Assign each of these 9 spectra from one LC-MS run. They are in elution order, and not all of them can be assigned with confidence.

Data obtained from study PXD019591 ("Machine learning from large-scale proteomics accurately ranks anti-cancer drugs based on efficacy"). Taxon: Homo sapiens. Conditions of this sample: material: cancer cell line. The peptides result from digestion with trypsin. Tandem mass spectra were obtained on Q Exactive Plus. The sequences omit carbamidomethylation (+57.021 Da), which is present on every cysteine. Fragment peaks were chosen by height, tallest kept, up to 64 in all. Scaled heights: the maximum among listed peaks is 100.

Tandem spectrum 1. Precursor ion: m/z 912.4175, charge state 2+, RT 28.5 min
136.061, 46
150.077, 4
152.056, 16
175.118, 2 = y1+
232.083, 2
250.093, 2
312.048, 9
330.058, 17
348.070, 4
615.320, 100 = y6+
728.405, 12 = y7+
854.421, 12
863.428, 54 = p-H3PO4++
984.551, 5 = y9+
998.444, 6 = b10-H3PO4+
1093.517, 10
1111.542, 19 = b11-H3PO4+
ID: ATEGQGS(ph)EQKIPGATNR
P(correct): 0.60
Competing matches: AT(ph)EGQGSEQKIPGATNR, probability 0.30
The fragments leave the site open.
Precursor neutral mass: 1822.820 Da

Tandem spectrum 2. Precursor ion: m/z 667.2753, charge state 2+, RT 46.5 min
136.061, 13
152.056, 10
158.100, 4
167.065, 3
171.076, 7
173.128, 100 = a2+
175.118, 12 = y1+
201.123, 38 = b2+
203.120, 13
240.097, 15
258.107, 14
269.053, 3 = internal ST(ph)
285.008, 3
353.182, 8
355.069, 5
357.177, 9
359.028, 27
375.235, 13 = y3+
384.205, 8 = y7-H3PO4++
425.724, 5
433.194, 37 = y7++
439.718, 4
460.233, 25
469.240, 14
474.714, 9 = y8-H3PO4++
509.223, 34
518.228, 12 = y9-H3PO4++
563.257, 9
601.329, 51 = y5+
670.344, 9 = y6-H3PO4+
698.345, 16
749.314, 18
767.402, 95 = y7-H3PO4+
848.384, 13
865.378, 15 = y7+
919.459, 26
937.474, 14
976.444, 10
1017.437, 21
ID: SIST(ph)PS(ph)PESLR
P(correct): 0.90
Competing matches: SIS(ph)TPS(ph)PESLR, probability 0.10
The fragments leave the site open.
Theoretical neutral mass: 1332.5364 Da
Bonds covered: 5 of 10
Precursor neutral mass: 1332.536 Da
Stretches of unproven order: S1-I2, S3-T4, P5-S6, P7-E8, S9-L10

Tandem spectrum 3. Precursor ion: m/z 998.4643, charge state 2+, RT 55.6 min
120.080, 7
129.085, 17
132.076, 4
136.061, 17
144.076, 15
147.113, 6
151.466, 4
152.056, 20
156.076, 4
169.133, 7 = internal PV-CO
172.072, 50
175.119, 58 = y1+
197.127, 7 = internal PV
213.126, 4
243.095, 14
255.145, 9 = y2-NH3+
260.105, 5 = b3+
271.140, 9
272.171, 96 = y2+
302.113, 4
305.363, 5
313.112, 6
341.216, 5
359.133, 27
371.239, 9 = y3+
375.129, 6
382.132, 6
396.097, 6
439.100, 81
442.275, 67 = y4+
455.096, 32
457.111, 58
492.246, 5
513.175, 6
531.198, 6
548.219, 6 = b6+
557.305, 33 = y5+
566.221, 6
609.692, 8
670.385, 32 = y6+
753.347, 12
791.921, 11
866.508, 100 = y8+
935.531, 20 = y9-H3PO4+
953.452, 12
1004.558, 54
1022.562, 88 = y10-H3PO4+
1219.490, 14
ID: AGMSSNQSISS(ph)PVLDAVPR
P(correct): 0.95
Competing matches: none
Theoretical neutral mass: 1994.9133 Da
Bonds covered: 9 of 18
Precursor neutral mass: 1994.914 Da
Stretches of unproven order: A1-M3, S4-N6, Q7-S11, P12-V13

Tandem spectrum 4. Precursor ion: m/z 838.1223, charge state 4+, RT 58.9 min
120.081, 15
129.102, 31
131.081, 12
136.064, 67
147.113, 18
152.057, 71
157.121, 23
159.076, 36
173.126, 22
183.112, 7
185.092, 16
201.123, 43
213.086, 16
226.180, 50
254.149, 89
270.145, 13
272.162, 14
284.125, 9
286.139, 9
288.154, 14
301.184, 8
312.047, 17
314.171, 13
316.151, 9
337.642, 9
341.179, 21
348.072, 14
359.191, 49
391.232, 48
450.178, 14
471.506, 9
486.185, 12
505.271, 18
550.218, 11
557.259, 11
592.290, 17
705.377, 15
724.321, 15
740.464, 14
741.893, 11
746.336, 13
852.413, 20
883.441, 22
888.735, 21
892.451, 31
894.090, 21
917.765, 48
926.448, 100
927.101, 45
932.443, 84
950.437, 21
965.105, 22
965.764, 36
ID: not identified
Precursor neutral mass: 3348.460 Da

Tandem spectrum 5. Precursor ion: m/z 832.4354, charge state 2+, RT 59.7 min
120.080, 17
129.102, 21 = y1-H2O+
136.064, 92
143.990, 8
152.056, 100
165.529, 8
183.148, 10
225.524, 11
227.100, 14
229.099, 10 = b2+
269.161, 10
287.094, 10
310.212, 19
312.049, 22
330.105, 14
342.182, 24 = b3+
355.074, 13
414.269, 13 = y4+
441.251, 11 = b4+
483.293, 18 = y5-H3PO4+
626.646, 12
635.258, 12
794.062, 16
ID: MPIVGLGTWKS(ph)PLGK
P(correct): 0.90
Competing matches: none
Theoretical neutral mass: 1662.8569 Da
Bonds covered: 4 of 14
Precursor neutral mass: 1662.856 Da
Stretches of unproven order: M1-P2, G5-S11, P12-K15

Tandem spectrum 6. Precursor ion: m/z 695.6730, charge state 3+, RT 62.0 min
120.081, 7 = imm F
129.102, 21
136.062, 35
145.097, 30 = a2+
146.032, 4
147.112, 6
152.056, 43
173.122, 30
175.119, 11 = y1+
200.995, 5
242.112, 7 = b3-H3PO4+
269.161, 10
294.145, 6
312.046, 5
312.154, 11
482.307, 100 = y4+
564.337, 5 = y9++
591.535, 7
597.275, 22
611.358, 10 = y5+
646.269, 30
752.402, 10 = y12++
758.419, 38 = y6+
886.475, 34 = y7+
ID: TAS(ph)EINFDKLQFEPPLR
P(correct): 0.55
Competing matches: T(ph)ASEINFDKLQFEPPLR, probability 0.45
The fragments leave the site open.
Precursor neutral mass: 2083.997 Da

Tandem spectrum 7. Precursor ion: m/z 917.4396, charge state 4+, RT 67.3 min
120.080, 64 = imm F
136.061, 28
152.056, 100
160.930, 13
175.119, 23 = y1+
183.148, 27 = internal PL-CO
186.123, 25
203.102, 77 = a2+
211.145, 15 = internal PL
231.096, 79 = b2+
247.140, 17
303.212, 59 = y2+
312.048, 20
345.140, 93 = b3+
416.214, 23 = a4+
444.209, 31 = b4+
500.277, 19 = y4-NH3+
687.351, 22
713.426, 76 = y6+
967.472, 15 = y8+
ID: TENVFVDEPLIHATTYIPLMDNADSS(ph)PVVDKR
P(correct): 0.40
Competing matches: TENVFVDEPLIHATTYIPLMDNADS(ph)SPVVDKR, probability 0.10
The fragments leave the site open.
Precursor neutral mass: 3665.729 Da

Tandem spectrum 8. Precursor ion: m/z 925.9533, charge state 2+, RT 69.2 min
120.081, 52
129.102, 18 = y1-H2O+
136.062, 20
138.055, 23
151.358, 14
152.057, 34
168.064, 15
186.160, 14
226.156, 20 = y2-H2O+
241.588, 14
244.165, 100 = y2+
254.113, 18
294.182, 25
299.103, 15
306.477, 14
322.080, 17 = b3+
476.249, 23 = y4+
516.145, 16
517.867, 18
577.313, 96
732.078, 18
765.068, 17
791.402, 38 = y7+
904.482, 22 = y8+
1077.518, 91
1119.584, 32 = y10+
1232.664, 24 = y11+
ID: GPS(ph)PSLLNTISLDTMPK
P(correct): 0.85
Competing matches: GPSPS(ph)LLNTISLDTMPK, probability 0.05
The fragments leave the site open.
Theoretical neutral mass: 1849.8897 Da
Bonds covered: 7 of 16
Precursor neutral mass: 1849.892 Da
Stretches of unproven order: G1-S3, P4-L6, N8-T9, S11-D13, T14-M15, P16-K17

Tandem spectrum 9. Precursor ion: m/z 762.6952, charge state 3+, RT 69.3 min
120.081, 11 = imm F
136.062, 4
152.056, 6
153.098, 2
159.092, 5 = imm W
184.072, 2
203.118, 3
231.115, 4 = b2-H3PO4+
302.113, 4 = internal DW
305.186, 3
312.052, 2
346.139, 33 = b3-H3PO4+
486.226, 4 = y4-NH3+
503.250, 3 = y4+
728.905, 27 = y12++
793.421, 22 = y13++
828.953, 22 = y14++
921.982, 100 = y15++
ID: T(ph)FDWAEFRPIQQALAQER
P(correct): 0.90
Competing matches: none
Theoretical neutral mass: 2285.0630 Da
Bonds covered: 5 of 17
Precursor neutral mass: 2285.064 Da
Stretches of unproven order: T1-D3, F7-L14, A15-R18